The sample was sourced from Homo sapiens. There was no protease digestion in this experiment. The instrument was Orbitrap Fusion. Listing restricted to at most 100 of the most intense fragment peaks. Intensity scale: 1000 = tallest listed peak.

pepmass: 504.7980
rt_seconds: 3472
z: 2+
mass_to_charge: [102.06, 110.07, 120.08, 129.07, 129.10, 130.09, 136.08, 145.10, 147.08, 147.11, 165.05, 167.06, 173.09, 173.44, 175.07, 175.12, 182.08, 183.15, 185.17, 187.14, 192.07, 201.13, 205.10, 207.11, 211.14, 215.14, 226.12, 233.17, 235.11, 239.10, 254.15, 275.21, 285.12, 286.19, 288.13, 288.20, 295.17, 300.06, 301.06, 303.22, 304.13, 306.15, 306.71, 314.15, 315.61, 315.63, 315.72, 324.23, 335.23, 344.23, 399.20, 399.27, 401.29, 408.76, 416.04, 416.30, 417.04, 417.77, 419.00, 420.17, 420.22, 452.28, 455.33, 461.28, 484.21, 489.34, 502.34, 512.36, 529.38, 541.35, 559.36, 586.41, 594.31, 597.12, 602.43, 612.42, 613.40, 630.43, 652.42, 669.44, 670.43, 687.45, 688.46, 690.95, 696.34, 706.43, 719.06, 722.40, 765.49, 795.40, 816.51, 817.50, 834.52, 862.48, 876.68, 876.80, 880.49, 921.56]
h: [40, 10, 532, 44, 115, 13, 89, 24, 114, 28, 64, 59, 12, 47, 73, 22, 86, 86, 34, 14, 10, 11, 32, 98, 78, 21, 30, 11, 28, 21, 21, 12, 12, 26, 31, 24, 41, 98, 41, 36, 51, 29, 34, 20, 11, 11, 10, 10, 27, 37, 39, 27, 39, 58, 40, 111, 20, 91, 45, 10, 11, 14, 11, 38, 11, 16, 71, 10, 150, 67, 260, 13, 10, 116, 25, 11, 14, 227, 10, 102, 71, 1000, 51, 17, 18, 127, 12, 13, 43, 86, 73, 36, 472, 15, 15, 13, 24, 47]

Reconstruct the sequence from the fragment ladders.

Neutral mass 1007.581 Da (precursor m/z 504.7980, 2+).

y series read C-terminus first; origin at water plus a proton (19.018):
y1 147.11: +128.09 = K
y2 303.22: +156.11 = R
y3 416.30: +113.08 = L/I
y4 529.38: +113.08 = L/I
y5 630.43: +101.05 = T
y6 687.45: +57.02 = G
y7 834.52: +147.07 = F
y8 921.56: +87.04 = S
From the last y ion to the whole peptide (MH+): 87.03 = S

Series: b; read from: N-terminus; start: a proton (1.007):
b2 175.07: +174.06 = a gap consistent with A + C, or S + S
b(n) 862.48: +687.41 = an unread stretch
Between the last b ion and the whole peptide (MH+ - H2O): 128.10 = K

Assigned peptide SSFGTILRK, theoretical mass 1007.576 Da. The masses do not tell L from I, so that choice is not read from the ladders.

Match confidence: 99%
Peak identities: imm F = 120.08, y1-H2O = 129.10, y1-NH3 = 130.09, a2 = 147.08, y1 = 147.11, b2 = 175.07, internal TI-CO = 187.14, internal FG = 205.10, internal SF-CO = 207.11, internal TI = 215.14, internal SF = 235.11, y2-NH3 = 286.19, internal FGT-H2O = 288.13, y2 = 303.22, b3-H2O = 304.13, internal FGT = 306.15, y5-H2O++ = 306.71, y5++ = 315.72, y6-H2O++ = 335.23, y6++ = 344.23, y3-NH3 = 399.27, y7-H2O++ = 408.76, y3 = 416.30, y7++ = 417.77, y8-H2O++ = 452.28, y8++ = 461.28, y4-NH3 = 512.36, y4 = 529.38, y5-H2O = 612.42, y5-NH3 = 613.40, y5 = 630.43, y6-H2O = 669.44, y6-NH3 = 670.43, y6 = 687.45, y7-H2O = 816.51, y7-NH3 = 817.50, y7 = 834.52, b8 = 862.48, y8 = 921.56